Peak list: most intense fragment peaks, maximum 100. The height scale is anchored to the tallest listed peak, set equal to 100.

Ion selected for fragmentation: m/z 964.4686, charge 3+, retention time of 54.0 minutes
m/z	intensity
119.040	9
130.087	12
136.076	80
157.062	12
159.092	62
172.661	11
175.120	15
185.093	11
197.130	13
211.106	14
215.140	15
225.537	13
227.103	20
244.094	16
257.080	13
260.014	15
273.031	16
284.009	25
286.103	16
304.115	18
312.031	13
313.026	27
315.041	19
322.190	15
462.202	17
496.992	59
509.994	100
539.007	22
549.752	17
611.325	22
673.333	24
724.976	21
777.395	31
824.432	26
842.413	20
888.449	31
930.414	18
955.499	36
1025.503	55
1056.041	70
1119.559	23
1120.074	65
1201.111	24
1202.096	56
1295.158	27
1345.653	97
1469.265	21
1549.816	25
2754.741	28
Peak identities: y1 +R (175.120) | y2 +F (322.190) | y6 (824.432) | y9 +HSA (1119.559) | y11 +PE (1345.653) | y11 2+ (673.333) | y16 2+ (955.499) | y20 2+ (1201.111) | b3 +SSE (304.115) | b2-H2O (157.062) | b3-H2O (286.103) | imm(Y) (136.076) | imm(W) (159.092)
Ranked matches:
- SSEWYQSLNLTHVPEHSAPIYEFR isolated at M+1	80%
- SSEWYQSLN[Deamidated]LTHVPEHSAPIYEFR	5%
Either deamidation, or the instrument picked a heavier isotope.
Species: Homo sapiens

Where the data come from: Sample: Homo sapiens. Digested with trypsin. Spectra were acquired by HCD fragmentation.